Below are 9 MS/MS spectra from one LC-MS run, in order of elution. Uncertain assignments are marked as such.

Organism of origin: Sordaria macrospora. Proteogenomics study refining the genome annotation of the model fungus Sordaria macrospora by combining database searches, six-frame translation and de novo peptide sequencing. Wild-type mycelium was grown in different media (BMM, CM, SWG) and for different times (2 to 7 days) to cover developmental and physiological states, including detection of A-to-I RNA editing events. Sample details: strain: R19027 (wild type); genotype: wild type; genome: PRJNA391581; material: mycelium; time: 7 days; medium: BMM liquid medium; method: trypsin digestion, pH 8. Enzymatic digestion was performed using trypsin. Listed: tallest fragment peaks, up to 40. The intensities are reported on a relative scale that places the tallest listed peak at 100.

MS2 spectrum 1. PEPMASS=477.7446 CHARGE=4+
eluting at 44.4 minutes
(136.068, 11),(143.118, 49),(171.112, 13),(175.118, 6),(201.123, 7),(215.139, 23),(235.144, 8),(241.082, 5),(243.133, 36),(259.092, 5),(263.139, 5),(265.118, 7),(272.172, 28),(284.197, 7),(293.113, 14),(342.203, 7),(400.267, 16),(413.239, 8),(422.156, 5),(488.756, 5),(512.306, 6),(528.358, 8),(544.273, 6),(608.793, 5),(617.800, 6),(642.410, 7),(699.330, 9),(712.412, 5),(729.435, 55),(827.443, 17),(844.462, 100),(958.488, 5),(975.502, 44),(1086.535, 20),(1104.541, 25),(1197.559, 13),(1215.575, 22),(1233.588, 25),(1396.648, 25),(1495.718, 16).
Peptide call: GLLEVYEEMN[+0.9840]SNKKPR
Conf.: 0.98
Theoretical neutral mass: 1906.9459 Da
Backbone bonds with an ion: 14 of 15
Taxon: Sordaria macrospora
Neutral mass: 1906.949 Da
What each peak is: 175.118: y1; 272.172: y2; 400.267: y3; 528.358: y4; 642.410: y5; 729.435: y6; 844.462: y7; 975.502: y8; 1104.541: y9; 1233.588: y10; 1396.648: y11; 1495.718: y12; 171.112: b2; 284.197: b3; 413.239: b4; 512.306: b5; 712.412: y6-NH3; 827.443: y7-NH3; 1086.535: y9-H2O; 1215.575: y10-H2O; 143.118: a2; 215.139: internal LE-CO; 235.144: internal VY-CO; 241.082: internal EE-H2O; 243.133: internal LE; 259.092: internal EE; 263.139: internal VY; 265.118: internal YE-CO; 293.113: internal YE; 342.203: internal LEV; 422.156: internal YEE

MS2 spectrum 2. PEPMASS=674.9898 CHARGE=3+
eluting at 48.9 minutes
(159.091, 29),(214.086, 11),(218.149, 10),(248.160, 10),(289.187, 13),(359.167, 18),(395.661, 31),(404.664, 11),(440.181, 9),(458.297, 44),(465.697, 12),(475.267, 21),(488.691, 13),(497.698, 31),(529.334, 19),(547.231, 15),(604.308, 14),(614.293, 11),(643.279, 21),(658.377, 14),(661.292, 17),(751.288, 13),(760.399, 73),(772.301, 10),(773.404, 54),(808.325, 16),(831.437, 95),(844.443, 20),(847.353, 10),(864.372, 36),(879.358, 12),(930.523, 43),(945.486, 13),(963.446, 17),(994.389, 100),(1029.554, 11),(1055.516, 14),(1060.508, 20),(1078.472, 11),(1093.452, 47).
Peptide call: RWC[+57.0215]DVFVDTADEAPLTK
Conf.: 0.75
Other contenders: none of these (confidence 0.25)
Neutral mass: 2021.948 Da
What each peak is: 248.160: y2; 458.297: y4; 529.334: y5; 658.377: y6; 773.404: y7; 844.443: y8; 945.486: y9; 1060.508: y10; 864.372: b6; 963.446: b7; 1078.472: b8; 847.353: b6-NH3; 159.091: immonium W

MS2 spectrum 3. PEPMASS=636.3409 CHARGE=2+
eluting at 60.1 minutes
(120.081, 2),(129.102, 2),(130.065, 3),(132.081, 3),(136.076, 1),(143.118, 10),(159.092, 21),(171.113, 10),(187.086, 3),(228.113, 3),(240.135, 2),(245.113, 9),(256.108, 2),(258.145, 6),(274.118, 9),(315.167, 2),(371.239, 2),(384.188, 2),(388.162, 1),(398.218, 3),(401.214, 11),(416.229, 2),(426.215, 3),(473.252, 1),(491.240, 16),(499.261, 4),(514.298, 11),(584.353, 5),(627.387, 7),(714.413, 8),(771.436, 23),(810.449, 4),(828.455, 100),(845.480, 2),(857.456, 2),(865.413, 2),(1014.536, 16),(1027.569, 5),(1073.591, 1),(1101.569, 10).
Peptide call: GLSWGGSLIRPE
Conf.: 0.99
Theoretical neutral mass: 1270.6670 Da
Backbone bonds with an ion: 9 of 11
Taxon: Sordaria macrospora
Neutral mass: 1270.667 Da
Cleavage: one end was not made by the enzyme
What each peak is: 245.113: y2; 401.214: y3; 514.298: y4; 627.387: y5; 714.413: y6; 771.436: y7; 828.455: y8; 1014.536: y9; 1101.569: y10; 171.113: b2; 258.145: b3; 1027.569: b10; 384.188: y3-NH3; 810.449: y8-H2O; 499.261: y9-NH3++; 240.135: b3-H2O; 426.215: b4-H2O; 143.118: a2; 256.108: internal SW-H2O; 274.118: internal SW; 315.167: internal GGSL; 388.162: internal SWGG; 159.092: immonium W

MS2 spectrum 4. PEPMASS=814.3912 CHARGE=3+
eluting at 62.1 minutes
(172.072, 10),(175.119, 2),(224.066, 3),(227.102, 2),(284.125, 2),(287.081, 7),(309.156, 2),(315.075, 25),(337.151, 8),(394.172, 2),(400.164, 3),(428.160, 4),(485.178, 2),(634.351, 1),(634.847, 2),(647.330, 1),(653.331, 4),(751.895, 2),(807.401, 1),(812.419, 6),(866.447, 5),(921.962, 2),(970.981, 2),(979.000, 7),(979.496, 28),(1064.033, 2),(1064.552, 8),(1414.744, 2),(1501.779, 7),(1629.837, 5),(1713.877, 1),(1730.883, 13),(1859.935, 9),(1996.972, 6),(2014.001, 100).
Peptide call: GN[-17.0265]C[+57.0215]IGPETQSFWLRPHAQGFR
Conf.: 0.70
Other contenders: none of these (confidence 0.30)
Neutral mass: 2440.152 Da
What each peak is: 175.119: y1; 812.419: y7; 634.351: y10++; 1414.744: y11; 1501.779: y12; 1629.837: y13; 1730.883: y14; 1859.935: y15; 979.000: y16++; 2014.001: y17; 1064.033: y18++; 315.075: b3; 428.160: b4; 485.178: b5; 1713.877: y14-NH3; 921.962: y15-NH3++; 1996.972: y17-NH3; 287.081: a3; 400.164: a4; 227.102: internal PE; 284.125: internal GPE

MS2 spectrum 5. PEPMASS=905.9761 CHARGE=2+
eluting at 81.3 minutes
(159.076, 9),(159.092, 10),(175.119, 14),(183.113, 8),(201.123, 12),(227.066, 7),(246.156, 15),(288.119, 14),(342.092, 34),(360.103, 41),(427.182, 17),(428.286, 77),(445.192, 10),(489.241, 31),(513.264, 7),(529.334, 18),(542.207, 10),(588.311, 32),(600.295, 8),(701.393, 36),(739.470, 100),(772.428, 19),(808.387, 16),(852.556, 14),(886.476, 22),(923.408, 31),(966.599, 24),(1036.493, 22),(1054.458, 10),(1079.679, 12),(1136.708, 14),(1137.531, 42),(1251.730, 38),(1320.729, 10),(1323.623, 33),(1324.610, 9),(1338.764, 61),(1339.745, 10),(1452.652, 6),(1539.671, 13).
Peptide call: EDDISN[+0.9840]GLNLPLTPALK
Conf.: 0.99
Theoretical neutral mass: 1809.9360 Da
Backbone bonds with an ion: 10 of 16
Taxon: Sordaria macrospora
Neutral mass: 1809.938 Da
What each peak is: 428.286: y4; 529.334: y5; 739.470: y7; 852.556: y8; 966.599: y9; 1079.679: y10; 1136.708: y11; 1251.730: y12; 1338.764: y13; 360.103: b3; 227.066: b2-H2O; 342.092: b3-H2O; 542.207: b5-H2O; 183.113: internal IS-H2O; 201.123: internal IS

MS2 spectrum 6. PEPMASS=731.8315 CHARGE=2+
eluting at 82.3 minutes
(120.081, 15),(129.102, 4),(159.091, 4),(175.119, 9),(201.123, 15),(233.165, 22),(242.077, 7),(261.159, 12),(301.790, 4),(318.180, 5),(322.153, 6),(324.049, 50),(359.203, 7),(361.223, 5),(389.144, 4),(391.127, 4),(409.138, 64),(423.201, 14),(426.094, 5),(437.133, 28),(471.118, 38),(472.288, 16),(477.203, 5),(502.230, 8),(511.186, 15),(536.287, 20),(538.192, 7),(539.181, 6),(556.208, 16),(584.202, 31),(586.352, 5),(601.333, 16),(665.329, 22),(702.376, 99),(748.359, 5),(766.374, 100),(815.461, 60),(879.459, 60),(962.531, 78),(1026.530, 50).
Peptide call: GC[+47.9847]DIFITELTM[+15.9949]R
Conf.: 0.85
Other contenders: none of these (confidence 0.15)
Theoretical neutral mass: 1461.6480 Da
Backbone bonds with an ion: 9 of 11
Taxon: Sordaria macrospora
Neutral mass: 1461.648 Da
What each peak is: 175.119: y1; 322.153: y2; 423.201: y3; 536.287: y4; 665.329: y5; 766.374: y6; 879.459: y7; 1026.530: y8; 324.049: b3; 437.133: b4; 584.202: b5; 359.203: y3-CH4SO; 472.288: y4-CH4SO; 601.333: y5-CH4SO; 702.376: y6-CH4SO; 748.359: y6-H2O; 815.461: y7-CH4SO; 962.531: y8-CH4SO; 409.138: a4; 556.208: a5; 233.165: internal IF-CO; 261.159: internal IF; 120.081: immonium F

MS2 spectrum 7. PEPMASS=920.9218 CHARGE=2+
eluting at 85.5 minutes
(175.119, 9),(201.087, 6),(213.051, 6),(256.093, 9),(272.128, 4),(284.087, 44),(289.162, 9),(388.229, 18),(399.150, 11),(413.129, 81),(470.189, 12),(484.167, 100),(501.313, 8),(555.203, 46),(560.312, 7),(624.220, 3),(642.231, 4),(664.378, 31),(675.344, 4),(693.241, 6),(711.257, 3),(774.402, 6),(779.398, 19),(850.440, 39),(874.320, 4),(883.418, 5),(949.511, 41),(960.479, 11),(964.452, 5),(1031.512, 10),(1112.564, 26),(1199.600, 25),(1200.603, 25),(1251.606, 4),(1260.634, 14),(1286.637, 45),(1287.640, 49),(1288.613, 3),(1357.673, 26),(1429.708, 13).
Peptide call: DN[-17.0265]AEAASSYVADYIVNR
Conf.: 0.75
Other contenders: none of these (confidence 0.25)
Neutral mass: 1839.829 Da
What each peak is: 175.119: y1; 289.162: y2; 388.229: y3; 501.313: y4; 664.378: y5; 779.398: y6; 850.440: y7; 949.511: y8; 1112.564: y9; 1199.600: y10; 1286.637: y11; 1357.673: y12; 213.051: b2; 284.087: b3; 413.129: b4; 484.167: b5; 555.203: b6; 642.231: b7; 624.220: b7-H2O; 711.257: b8-H2O; 874.320: b9-H2O; 256.093: a3; 201.087: internal AE; 1200.603: y10 iso1; 1287.640: y11 iso1

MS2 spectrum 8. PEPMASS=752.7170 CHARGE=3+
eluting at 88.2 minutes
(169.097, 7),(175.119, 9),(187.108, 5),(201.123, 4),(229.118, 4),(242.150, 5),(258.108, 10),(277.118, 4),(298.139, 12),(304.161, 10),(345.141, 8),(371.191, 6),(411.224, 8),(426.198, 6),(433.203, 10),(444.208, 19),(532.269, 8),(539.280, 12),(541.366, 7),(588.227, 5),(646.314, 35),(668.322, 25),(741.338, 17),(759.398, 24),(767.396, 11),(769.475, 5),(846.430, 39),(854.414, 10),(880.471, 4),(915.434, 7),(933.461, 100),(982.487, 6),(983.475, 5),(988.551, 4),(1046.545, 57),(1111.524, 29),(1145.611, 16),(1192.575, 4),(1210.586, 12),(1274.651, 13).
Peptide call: VSAGEPAELQEVLSSLNVEER
Conf.: 0.99
Theoretical neutral mass: 2255.1281 Da
Backbone bonds with an ion: 15 of 20
Taxon: Sordaria macrospora
Neutral mass: 2255.129 Da
Cleavage: one end was not made by the enzyme
What each peak is: 175.119: y1; 304.161: y2; 433.203: y3; 532.269: y4; 646.314: y5; 759.398: y6; 846.430: y7; 933.461: y8; 1046.545: y9; 1145.611: y10; 1274.651: y11; 187.108: b2; 444.208: b5; 741.338: b8; 854.414: b9; 982.487: b10; 1111.524: b11; 1210.586: b12; 169.097: b2-H2O; 426.198: b5-H2O; 1192.575: b12-H2O; 201.123: internal LS; 229.118: internal EV; 242.150: internal LQ; 258.108: internal QE; 298.139: internal EPA; 345.141: internal SAGE; 371.191: internal ELQ; 411.224: internal PAEL; 539.280: internal PAELQ; 668.322: internal PAELQE

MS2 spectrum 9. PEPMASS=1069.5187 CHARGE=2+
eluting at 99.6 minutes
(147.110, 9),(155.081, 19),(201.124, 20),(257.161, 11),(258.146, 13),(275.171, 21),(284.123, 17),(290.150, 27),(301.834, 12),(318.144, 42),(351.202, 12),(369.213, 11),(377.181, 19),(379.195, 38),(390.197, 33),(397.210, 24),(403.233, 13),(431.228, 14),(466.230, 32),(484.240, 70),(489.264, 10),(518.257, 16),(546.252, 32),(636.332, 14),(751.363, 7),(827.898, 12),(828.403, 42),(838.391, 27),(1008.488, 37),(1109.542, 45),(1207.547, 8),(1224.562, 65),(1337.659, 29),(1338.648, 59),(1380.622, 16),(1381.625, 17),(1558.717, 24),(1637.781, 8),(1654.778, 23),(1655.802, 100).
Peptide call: VN[-17.0265]SISPGYIDTGLSDFVDQK
Conf.: 0.70
Other contenders: none of these (confidence 0.30)
Neutral mass: 2137.023 Da
What each peak is: 275.171: y2; 390.197: y3; 489.264: y4; 636.332: y5; 751.363: y6; 838.391: y7; 1008.488: y9; 1109.542: y10; 1224.562: y11; 1337.659: y12; 1654.778: y15; 827.898: y15++; 284.123: b3; 397.210: b4; 484.240: b5; 257.161: y2-H2O; 258.146: y2-NH3; 1207.547: y11-NH3; 1637.781: y15-NH3; 379.195: b4-H2O; 466.230: b5-H2O; 369.213: a4; 155.081: internal PG; 201.124: internal SI; 318.144: internal PGY; 431.228: internal PGYI; 546.252: internal PGYID